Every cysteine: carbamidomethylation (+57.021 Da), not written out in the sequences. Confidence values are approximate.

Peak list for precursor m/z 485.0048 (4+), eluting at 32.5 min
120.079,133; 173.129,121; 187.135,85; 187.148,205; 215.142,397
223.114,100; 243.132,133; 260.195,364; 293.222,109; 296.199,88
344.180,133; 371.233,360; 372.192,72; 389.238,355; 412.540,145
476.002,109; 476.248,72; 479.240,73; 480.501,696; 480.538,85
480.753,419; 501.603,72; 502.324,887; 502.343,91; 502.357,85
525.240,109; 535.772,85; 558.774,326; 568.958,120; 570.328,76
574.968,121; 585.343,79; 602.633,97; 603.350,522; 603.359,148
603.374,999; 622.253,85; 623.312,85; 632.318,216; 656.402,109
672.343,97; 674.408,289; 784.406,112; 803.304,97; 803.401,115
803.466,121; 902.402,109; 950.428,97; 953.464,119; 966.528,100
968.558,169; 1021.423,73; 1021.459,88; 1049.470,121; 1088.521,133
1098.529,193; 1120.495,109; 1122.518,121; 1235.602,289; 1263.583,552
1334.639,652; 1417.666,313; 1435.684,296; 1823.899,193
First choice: LTVDKDGHSYFATLEIK
Assignment confidence: 99%
Alternative assignments: -
Formula: C88H137N21O28
Theoretical neutral mass: 1935.9942 Da
Share of listed intensity explained: 68%
Bonds covered: 10 of 16
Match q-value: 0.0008
Observed mass: 1935.990 Da
Residues whose order the peaks leave open: V3-D6, G7-S9, I16-K17
Peak annotations:
260.20,y_2
389.24,y_3
502.32,y_4
603.37,y_5
674.41,y_6
574.97,y_15(3+)
1823.90,y_16
215.14,b_2
672.34,b_6
953.46,b_9
558.77,b_10(2+)
1263.58,b_11
1334.64,b_12
1435.68,b_13
479.24,b_13(3+)
371.23,y_3-H2O
656.40,y_6-H2O
803.47,y_7-H2O
966.53,y_8-H2O
803.40,y_14-H2O(2+)
296.20,b_3-H2O
1098.53,b_10-H2O
1417.67,b_13-H2O
1235.60,a_11
480.50,precursor-H2O(4+)
480.75,precursor-NH3(4+)
243.13,internal LE
344.18,internal TLE
120.08,imm. F

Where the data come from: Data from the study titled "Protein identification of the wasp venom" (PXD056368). Sample details: organism: Vespa mandarinia; material: venom sac (female wasp); extract: acetone-precipitated protein, SDS-PAGE in-gel tryptic digest. Digestion: trypsin. Source instrument: TripleTOF 5600+.